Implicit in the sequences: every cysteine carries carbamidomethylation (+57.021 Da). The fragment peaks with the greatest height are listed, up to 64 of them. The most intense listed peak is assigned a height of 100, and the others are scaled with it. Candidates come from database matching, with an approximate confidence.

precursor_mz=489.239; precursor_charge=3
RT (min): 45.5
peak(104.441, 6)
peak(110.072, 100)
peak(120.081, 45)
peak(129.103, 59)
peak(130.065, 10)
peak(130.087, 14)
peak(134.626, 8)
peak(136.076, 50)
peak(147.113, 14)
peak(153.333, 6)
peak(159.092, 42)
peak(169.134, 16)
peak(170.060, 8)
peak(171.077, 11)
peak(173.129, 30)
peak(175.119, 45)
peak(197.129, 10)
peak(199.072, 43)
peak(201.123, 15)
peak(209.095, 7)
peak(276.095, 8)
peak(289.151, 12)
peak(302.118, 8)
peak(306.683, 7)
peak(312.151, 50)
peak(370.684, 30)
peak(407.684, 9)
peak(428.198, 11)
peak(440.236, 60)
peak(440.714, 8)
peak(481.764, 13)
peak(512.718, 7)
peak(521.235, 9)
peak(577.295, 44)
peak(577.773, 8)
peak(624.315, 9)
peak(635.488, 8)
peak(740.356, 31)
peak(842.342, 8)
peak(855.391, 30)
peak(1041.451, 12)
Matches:
1. [+26.0157]-LGDLWDYHQHR, probability 85%
2. other, probability 15%
Bonds covered: 9 of 10; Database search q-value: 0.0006; Taxon: Homo sapiens; Measured neutral mass: 1464.695 Da; Order not fixed by the main ion series: L1-G2
Ion assignments: H immonium (110.072), Y immonium (136.076), W immonium (159.092), a2 (169.134), y1 (175.119), b2 (197.129), y4^2+ (289.151), b3 (312.151), y5^2+ (370.684), y6^2+ (428.198), y3 (440.236), y7-NH3^2+ (512.718), y7^2+ (521.235), y4 (577.295), b9^2+ (577.773), y5 (740.356), y6 (855.391), y7 (1041.451)

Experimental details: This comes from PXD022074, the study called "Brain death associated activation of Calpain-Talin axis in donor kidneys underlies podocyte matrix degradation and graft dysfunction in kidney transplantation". Species sampled: Homo sapiens. Recorded for this sample: run type: fraction series; material: kidney cortex biopsy, pooled; fraction: gel slice 16. The proteins underwent trypsin digestion. Note that the instrument was Q Exactive HF.